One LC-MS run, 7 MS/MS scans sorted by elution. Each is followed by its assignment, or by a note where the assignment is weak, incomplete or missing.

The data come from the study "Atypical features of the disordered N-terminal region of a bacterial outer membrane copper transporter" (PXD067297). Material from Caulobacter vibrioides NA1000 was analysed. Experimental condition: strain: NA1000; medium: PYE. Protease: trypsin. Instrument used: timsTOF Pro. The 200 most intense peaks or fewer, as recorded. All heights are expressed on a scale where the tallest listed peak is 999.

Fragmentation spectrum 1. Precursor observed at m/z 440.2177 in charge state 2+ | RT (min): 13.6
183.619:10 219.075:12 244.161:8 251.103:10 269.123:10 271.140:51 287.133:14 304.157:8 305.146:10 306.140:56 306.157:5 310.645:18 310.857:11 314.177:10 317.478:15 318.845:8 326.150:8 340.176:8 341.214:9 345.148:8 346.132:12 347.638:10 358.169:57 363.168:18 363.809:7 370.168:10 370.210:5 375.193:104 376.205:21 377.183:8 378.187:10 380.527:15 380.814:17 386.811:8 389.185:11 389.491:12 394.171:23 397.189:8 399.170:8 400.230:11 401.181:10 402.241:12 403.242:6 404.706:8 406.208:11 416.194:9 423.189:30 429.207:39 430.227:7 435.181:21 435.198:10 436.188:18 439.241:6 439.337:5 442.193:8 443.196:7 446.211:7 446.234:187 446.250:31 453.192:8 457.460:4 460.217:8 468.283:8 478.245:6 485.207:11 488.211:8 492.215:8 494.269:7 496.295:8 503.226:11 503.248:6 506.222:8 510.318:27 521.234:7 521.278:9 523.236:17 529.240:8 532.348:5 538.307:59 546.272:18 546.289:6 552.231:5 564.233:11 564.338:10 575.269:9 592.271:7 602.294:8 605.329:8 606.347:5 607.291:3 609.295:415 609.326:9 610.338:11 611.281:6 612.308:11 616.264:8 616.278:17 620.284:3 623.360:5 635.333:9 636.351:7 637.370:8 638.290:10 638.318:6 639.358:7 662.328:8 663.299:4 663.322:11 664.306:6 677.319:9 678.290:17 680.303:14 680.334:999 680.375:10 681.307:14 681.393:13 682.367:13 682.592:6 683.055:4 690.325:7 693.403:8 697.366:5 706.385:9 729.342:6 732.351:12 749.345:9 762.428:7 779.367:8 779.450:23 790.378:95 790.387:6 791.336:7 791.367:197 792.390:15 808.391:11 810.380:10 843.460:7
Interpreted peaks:
- 271.140: b3
- 287.133: y2-NH3
- 304.157: y2
- 358.169: y3-NH3
- 363.168: internal QAY
- 375.193: y3
- 377.183: internal AYAA
- 416.194: b4-H2O
- 429.207: y4-NH3
- 446.234: y4
- 488.211: b5-NH3
- 592.271: y5-NH3
- 609.295: y5
- 662.328: y6-H2O
- 680.334: y6
- 790.378: y7-H2O
- 791.367: y7-NH3
- 808.391: y7
First choice: AQAYAAER
Probability correct: 99%
Also possible: none

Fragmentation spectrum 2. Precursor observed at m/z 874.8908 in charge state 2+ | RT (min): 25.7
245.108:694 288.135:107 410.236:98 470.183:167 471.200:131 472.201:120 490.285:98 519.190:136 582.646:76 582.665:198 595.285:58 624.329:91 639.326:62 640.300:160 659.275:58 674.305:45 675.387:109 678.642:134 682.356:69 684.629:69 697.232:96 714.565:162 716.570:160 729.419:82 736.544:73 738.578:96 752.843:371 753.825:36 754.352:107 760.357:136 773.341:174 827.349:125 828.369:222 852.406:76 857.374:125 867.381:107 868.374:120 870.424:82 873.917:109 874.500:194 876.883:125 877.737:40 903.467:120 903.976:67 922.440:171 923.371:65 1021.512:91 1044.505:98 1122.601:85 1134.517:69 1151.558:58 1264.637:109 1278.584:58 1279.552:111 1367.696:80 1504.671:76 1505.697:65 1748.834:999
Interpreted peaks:
- 471.200: y4
- 639.326: b6
- 752.843: b15(2+)
- 754.352: b7
- 827.349: y8
- 922.440: b9
- 1134.517: b11
- 1278.584: b13
- 1504.671: b15
First choice: GPYALHDPAPDGSPEPE
Probability correct: 90%
Also possible: none

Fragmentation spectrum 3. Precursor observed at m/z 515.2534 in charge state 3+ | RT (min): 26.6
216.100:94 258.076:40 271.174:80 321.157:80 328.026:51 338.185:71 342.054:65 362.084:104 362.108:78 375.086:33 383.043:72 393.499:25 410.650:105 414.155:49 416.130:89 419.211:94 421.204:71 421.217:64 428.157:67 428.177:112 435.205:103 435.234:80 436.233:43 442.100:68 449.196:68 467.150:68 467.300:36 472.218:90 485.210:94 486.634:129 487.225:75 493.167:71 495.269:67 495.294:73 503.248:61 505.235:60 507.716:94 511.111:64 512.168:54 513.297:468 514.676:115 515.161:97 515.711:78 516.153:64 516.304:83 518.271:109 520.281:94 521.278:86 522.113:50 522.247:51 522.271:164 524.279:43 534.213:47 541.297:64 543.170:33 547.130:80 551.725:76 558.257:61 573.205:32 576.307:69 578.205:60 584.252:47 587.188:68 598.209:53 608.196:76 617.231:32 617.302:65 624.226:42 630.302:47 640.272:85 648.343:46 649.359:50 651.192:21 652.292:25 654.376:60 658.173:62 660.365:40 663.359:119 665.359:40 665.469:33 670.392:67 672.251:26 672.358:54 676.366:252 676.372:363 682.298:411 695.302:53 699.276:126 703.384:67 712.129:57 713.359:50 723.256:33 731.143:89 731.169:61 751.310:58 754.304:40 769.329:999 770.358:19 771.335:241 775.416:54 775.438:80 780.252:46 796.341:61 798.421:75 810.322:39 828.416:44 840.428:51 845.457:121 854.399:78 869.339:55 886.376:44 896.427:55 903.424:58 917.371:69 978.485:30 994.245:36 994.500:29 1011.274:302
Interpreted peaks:
- 321.157: y2-NH3
- 338.185: y2
- 435.234: y3
- 495.294: b5-H2O
- 503.248: b9-NH3(2+)
- 505.235: y4-NH3
- 507.716: y8-NH3(2+)
- 513.297: b5
- 522.271: y4
- 630.302: y10(2+)
- 676.366: b6
- 682.298: y5
- 751.310: y6-H2O
- 769.329: y6
- 775.438: b7
- 845.457: b8-NH3
First choice: KVGLDYVSC[Carbamidomethyl]SPYR
Probability correct: 99%
Also possible: none

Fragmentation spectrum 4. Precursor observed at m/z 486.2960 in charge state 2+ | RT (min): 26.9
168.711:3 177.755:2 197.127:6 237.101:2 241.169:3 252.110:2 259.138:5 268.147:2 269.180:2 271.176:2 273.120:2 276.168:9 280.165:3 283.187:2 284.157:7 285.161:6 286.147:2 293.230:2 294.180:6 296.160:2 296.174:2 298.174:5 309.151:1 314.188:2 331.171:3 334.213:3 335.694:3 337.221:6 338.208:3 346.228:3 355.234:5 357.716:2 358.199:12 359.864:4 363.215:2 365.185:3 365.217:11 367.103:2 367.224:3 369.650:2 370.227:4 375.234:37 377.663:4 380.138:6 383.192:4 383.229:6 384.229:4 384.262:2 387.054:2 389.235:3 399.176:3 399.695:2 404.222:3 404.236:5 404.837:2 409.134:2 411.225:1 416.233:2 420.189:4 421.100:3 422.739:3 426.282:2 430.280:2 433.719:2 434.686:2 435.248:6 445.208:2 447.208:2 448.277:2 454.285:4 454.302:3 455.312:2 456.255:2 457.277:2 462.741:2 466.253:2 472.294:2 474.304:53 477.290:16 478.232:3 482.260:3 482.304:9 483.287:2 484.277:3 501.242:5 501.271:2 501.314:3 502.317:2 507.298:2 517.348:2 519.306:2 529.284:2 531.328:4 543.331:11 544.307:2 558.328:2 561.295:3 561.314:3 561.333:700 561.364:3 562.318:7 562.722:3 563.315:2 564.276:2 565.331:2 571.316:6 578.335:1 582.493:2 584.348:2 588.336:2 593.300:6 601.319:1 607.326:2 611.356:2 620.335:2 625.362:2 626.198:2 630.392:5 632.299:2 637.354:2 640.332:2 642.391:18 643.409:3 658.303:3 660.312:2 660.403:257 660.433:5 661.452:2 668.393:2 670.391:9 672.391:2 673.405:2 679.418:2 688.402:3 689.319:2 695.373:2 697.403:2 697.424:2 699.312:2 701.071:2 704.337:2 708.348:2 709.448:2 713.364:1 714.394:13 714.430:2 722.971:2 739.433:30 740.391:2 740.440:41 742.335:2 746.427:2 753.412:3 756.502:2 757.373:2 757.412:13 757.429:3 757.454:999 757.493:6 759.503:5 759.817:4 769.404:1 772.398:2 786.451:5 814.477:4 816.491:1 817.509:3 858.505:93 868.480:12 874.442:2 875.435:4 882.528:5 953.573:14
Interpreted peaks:
- 197.127: b2-H2O
- 259.138: y2-NH3
- 276.168: y2
- 280.165: internal TPV-H2O
- 284.157: internal PVS
- 294.180: b3-H2O
- 298.174: internal TPV
- 370.227: y7-H2O(2+)
- 375.234: y3
- 383.229: internal PVSV
- 457.277: y4-NH3
- 474.304: y4
- 477.290: prec-H2O(2+)
- 544.307: y5-NH3
- 561.333: y5
- 642.391: y6-H2O
- 660.403: y6
- 757.454: y7
- 858.505: y8
First choice: ITPVSVVTR
Probability correct: 99%
Also possible: none

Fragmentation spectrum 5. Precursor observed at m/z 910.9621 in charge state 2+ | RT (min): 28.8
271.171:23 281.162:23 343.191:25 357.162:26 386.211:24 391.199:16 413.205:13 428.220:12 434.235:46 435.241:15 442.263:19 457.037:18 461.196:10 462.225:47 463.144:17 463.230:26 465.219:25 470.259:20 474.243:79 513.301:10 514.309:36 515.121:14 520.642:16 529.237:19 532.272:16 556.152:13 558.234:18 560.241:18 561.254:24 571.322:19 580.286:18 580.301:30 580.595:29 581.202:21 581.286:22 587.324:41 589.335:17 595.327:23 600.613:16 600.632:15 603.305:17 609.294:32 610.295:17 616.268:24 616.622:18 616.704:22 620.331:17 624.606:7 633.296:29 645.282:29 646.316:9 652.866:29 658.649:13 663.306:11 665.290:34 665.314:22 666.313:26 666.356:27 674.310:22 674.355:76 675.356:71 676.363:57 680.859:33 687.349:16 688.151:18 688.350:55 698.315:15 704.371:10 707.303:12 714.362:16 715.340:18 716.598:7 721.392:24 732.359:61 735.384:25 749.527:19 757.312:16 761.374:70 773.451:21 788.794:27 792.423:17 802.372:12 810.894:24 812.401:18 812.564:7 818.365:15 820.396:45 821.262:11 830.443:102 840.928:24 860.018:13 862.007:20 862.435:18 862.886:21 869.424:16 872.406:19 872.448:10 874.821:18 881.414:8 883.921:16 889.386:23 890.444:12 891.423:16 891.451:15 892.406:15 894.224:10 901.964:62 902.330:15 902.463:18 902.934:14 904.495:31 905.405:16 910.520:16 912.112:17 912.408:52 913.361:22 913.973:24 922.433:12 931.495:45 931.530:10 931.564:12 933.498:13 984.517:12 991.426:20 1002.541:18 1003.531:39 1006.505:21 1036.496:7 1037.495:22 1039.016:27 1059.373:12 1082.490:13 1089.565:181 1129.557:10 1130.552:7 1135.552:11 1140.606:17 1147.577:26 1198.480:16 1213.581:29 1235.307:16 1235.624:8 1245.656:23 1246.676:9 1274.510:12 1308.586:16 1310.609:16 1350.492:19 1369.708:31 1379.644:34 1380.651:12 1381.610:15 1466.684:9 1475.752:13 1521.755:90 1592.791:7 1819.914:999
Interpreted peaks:
- 281.162: b4-H2O
- 391.199: internal AGVY
- 474.243: y6
- 587.324: y7
- 616.268: b7-NH3
- 633.296: b7
- 674.355: y8
- 704.371: a8
- 714.362: b8-H2O
- 715.340: b8-NH3
- 732.359: b8
- 802.372: b9-NH3
- 830.443: y10
- 890.444: b10
- 901.964: prec-H2O(2+)
- 902.463: prec-H2O(2+) M+1
- 931.495: y11
- 984.517: y12-H2O
- 1002.541: y12
- 1089.565: y13
- 1129.557: b13-H2O
- 1130.552: b13-H2O M+1
- 1147.577: b13
- 1245.656: y15
- 1475.752: b17
First choice: AAGVYNGVSATGVSIGAGGGR
Probability correct: 90%
Also possible: none

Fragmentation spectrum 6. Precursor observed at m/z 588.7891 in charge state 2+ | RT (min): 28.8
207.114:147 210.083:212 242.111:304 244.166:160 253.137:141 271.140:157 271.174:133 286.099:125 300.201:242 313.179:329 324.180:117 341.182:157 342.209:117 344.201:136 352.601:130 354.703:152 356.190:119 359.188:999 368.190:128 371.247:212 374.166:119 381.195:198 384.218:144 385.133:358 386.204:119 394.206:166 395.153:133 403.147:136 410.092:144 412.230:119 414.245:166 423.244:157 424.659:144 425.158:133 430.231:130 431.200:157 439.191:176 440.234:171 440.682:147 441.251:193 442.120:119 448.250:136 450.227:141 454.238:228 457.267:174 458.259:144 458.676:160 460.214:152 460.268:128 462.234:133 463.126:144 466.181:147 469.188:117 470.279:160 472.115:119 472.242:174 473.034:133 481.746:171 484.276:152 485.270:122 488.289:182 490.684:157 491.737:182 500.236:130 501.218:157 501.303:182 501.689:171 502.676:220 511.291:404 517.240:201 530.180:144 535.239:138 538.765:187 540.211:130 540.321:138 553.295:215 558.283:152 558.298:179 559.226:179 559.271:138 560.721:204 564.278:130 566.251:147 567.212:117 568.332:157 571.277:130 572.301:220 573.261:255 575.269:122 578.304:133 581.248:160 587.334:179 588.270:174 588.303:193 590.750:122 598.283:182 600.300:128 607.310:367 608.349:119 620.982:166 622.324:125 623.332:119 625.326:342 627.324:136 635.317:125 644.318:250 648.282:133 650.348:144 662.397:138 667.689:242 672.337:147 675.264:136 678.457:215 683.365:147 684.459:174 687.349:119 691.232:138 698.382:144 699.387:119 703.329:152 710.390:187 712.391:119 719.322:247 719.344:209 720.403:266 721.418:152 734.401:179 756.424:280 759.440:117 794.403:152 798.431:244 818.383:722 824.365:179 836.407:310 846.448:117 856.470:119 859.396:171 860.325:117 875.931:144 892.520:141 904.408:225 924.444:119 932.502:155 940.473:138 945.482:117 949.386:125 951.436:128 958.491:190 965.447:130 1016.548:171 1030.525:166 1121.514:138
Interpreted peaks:
- 242.111: b3-H2O
- 341.182: b4-H2O
- 359.188: b4
- 386.204: internal ANLS
- 403.147: y4-H2O
- 458.259: b5
- 511.291: b6-H2O
- 625.326: b7-H2O
- 648.282: y6
- 719.322: y7
- 756.424: b8
- 818.383: y8
- 940.473: b10-H2O
- 958.491: b10
First choice: ASTVVANLSDAE
Probability correct: 55%
Also possible: none of these, probability 45%

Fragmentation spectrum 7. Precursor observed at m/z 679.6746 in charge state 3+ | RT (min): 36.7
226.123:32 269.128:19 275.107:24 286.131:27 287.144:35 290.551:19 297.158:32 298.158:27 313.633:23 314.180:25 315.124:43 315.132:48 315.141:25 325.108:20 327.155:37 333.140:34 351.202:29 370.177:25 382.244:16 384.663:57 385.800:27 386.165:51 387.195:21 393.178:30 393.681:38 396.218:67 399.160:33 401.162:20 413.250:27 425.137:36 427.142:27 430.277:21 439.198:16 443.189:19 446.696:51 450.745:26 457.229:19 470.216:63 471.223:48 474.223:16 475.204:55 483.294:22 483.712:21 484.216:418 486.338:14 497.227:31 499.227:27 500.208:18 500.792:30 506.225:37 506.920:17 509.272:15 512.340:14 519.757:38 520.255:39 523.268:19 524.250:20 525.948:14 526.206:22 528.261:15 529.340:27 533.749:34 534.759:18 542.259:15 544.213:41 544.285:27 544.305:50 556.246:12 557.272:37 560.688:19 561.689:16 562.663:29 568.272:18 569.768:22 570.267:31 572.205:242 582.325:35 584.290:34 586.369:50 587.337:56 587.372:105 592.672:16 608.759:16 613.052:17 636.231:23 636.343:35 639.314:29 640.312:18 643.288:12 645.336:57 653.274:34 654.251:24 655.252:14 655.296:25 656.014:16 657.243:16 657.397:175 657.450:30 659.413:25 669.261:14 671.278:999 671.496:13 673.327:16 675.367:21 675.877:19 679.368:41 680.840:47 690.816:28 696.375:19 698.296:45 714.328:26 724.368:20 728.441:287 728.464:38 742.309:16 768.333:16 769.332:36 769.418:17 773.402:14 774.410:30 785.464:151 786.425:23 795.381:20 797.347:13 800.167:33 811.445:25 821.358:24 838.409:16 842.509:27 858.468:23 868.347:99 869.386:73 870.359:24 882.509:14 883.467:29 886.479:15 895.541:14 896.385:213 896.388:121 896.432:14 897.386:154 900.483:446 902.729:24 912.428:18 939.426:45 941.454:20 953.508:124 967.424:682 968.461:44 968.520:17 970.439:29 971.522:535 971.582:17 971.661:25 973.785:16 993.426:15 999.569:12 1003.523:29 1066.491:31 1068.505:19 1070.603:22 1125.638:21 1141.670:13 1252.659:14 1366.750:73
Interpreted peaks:
- 384.663: b7(2+)
- 413.250: y4-NH3
- 425.137: b4
- 430.277: y4
- 450.745: y10(2+)
- 475.204: b9-H2O(2+)
- 484.216: b9(2+)
- 499.227: internal HDFV
- 529.340: y5
- 533.749: b10(2+)
- 544.213: a5
- 572.205: b5
- 586.369: y6
- 653.274: b6-H2O
- 655.296: b13(2+)
- 657.397: y7
- 671.278: b6
- 675.367: y15-NH3(2+)
- 690.816: b14(2+)
- 728.441: y8
- 768.333: b7
- 785.464: y9
- 795.381: b17-H2O(2+)
- 883.467: y10-NH3
- 896.388: b8
- 896.432: b19(2+)
- 900.483: y10
- 939.426: a9
- 967.424: b9
- 971.522: y11
- 1066.491: b10
- 1070.603: y12
- 1252.659: y14-NH3
- 1366.750: y15
First choice: DGHDFVPQAVAN[Deamidated]GAAGVLAAR
Probability correct: 99%
Also possible: none